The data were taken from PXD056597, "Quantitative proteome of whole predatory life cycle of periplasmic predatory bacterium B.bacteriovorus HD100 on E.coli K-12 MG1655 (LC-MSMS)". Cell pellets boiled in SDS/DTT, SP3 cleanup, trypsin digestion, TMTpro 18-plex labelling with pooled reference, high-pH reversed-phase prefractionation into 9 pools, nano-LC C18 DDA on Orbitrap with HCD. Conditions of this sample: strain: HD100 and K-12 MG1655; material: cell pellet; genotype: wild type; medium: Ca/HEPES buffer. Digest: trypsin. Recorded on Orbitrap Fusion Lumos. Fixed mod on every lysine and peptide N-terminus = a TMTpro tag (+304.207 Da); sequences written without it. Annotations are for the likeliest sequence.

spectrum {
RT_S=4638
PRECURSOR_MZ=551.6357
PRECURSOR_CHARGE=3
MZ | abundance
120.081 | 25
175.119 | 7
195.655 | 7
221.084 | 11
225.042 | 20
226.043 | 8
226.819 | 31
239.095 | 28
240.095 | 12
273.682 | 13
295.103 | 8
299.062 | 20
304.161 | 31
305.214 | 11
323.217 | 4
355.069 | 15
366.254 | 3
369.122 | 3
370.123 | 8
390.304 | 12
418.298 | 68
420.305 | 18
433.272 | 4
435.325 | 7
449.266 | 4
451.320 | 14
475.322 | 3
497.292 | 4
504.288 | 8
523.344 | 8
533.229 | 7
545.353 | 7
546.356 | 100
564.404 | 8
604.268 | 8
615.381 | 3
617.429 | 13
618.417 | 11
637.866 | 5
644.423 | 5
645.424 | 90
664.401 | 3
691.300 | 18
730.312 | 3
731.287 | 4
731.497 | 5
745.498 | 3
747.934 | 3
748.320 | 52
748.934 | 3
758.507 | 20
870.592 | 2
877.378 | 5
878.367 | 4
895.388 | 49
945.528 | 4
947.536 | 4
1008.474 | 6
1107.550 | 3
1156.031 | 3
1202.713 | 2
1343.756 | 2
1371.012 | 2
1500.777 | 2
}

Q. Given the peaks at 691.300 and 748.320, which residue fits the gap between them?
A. gap=57.020; residue=glycine (G); residue mass=57.021

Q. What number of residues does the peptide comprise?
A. Residues: 12.

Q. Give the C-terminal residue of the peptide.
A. That is arginine (R).

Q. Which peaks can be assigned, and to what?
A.
* 175.119 = y1 +R
* 304.161 = y2 +E
* 533.229 = y4 +ND
* 604.268 = y5 +A
* 691.300 = y6 +S
* 748.320 = y7 +G
* 895.388 = y8 +F
* 1008.474 = y9 +L
* 1107.550 = y10 +V
* 418.298 = b1 +I
* 546.356 = b2 +Q
* 645.424 = b3 +V
* 758.507 = b4 +L
* 730.312 = y7-18
* 731.287 = y7-17
* 877.378 = y8-18
* 878.367 = y8-17
* 390.304 = a1
* 617.429 = a3
* 120.081 = immonium F
* 305.214 = tag ion

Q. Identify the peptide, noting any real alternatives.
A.
- IQVLFGSANDER (high, 99%)

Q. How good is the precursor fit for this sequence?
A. -0.1 ppm, based on a calculated m/z of 551.6358.

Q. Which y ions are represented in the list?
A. y1, y2, y4, y5, y6, y7, y8, y9 and y10.

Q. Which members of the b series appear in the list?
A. b1, b2, b3 and b4.

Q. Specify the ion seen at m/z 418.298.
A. The peak at m/z 418.298 is assigned to b1, which represents the first residue (I), charge 1+.